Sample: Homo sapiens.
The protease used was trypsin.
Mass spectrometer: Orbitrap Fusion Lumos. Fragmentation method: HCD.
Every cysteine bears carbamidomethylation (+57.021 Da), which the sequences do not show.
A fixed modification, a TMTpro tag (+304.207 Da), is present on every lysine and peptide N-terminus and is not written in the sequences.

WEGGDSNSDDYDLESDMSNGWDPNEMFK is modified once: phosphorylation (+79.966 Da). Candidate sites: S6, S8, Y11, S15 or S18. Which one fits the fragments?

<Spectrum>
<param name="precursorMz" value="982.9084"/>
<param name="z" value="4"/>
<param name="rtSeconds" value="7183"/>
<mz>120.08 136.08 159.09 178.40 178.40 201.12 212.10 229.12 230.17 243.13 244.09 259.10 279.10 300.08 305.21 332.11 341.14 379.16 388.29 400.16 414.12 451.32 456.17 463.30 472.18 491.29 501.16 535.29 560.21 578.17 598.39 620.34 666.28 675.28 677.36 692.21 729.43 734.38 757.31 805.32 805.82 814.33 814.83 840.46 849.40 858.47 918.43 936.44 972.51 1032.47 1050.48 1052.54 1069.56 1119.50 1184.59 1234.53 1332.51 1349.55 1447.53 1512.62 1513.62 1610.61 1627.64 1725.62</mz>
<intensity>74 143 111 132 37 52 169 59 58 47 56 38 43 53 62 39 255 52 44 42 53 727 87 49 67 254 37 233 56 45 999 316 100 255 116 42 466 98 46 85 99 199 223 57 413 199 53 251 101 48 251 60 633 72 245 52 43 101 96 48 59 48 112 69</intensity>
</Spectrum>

S8 fits b6 at 936.44 and b7 at 1050.48; the alternative, S6, fails to. Looking at b9 at 1332.51 and b10 at 1447.53, the match is with S8, not with Y11. Supporting ion data: b9 at 1332.51, b10 at 1447.53 and b12 at 1725.62. Fit: S8, not S15. The site is S8: WEGGDSNS[Phospho]DDYDLESDMSNGWDPNEMFK.

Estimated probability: 99%
Fragment annotation:
y1 +K	451.32
y2 +F	598.39
y3 +M	729.43
y4 +E	858.47
y5 +N	972.51
y6 +P	1069.56
y6 2+	535.29
y7 +D	1184.59
b1 +W	491.29
b2 +E	620.34
b3 +G	677.36
b4 +G	734.38
b5 +D	849.40
b6 +S	936.44
b7 +N	1050.48
b9 +S[Phospho]D	1332.51
b10 +D	1447.53
b12 +YD	1725.62
y4-H2O	840.46
y6-NH3	1052.54
b6-H2O	918.43
b7-H2O	1032.47
b8-H3PO4	1119.50
b9-H3PO4	1234.53
b10-H3PO4	1349.55
b11-H3PO4	1512.62
b12-H3PO4	1627.64
a1	463.30
int(DL-CO)	201.12
int(PN)	212.10
int(DL)	229.12
int(LE)	243.13
int(NE)	244.09
int(SNG)	259.10
int(DY)	279.10
int(ESD)	332.11
int(PNE)	341.14
int(DPNE)	456.17
int(PNEM)	472.18
imm(F)	120.08
imm(Y)	136.08
imm(W)	159.09
tag ion	305.21
b11-H3PO4 isotope	1513.62